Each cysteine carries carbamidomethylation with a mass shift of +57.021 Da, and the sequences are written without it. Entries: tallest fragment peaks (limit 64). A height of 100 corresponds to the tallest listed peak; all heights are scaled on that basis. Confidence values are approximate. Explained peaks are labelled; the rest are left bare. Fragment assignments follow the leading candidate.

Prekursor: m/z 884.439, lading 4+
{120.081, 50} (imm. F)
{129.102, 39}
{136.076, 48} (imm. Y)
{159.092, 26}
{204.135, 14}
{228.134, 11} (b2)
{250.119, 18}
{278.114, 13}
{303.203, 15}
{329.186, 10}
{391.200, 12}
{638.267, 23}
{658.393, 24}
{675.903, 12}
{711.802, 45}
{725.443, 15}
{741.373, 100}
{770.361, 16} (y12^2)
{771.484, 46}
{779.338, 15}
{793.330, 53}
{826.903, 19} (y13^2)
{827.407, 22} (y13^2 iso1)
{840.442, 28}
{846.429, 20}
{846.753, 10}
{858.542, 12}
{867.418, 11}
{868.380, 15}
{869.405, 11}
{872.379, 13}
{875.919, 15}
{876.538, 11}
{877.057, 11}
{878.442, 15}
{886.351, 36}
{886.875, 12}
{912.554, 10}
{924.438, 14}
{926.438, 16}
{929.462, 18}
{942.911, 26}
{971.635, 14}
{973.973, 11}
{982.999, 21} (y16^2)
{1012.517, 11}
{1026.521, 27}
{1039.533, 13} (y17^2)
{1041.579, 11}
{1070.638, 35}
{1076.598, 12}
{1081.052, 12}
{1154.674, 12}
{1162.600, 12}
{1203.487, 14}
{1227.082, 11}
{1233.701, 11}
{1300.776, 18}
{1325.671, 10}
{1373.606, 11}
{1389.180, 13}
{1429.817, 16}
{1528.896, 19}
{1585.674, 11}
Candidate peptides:
1. INTAIQDMPESQEIAQLLSGSYIHYFHCLR, uncertain

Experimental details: The sample comes from Mus musculus. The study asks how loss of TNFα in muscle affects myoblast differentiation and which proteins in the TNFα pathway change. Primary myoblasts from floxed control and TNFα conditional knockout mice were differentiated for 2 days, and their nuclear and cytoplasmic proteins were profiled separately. Nuclear/cytoplasmic protein kit extraction, sonication, acetone precipitation, trypsin digestion, DTT/IAA; nanoLC (EASY-nLC 1200, 25 cm C18, 90 min gradient) on Orbitrap Exploris 480 with FAIMS (-45/-65 V), DDA top-25 HCD. The digest was prepared with trypsin. Spectra were recorded on Orbitrap Exploris 480 using HCD fragmentation.